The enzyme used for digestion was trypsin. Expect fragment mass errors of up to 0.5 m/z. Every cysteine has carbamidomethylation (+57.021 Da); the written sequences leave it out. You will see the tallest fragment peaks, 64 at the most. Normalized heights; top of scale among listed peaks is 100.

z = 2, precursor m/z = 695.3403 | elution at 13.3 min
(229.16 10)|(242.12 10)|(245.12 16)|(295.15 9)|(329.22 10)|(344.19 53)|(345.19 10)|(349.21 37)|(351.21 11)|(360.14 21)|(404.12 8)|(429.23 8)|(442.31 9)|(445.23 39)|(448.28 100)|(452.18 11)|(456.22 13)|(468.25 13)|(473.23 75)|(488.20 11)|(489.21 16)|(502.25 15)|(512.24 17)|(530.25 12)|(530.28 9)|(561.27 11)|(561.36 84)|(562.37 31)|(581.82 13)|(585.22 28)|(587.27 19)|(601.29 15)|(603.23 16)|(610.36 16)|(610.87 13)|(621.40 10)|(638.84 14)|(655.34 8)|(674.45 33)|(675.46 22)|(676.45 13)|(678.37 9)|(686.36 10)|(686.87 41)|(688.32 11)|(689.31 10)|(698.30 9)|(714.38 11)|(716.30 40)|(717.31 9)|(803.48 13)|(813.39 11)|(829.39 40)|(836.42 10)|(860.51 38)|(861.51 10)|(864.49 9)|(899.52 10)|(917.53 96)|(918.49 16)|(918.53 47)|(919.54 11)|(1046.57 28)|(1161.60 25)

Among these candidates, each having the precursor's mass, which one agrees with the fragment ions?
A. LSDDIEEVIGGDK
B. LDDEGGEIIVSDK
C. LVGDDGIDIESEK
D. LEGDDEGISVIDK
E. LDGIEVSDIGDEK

Pick B, LDDEGGEIIVSDK.

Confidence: 99%
Peaks accounted for:
229.16	b2
245.12	y2-NH3
344.19	b3
349.21	y3
445.23	a4
448.28	y4
473.23	b4
502.25	a5
512.24	b5-H2O
530.25	b5
561.36	y5
562.37	y5 13C
587.27	b6
638.84	y12²⁺
674.45	y6
686.36	parent-H2O²⁺
688.32	a7
698.30	b7-H2O
716.30	b7
717.31	b7 13C
803.48	y7
829.39	b8
860.51	y8
861.51	y8 13C
899.52	y9-H2O
917.53	y9
918.49	y9 13C
1046.57	y10
1161.60	y11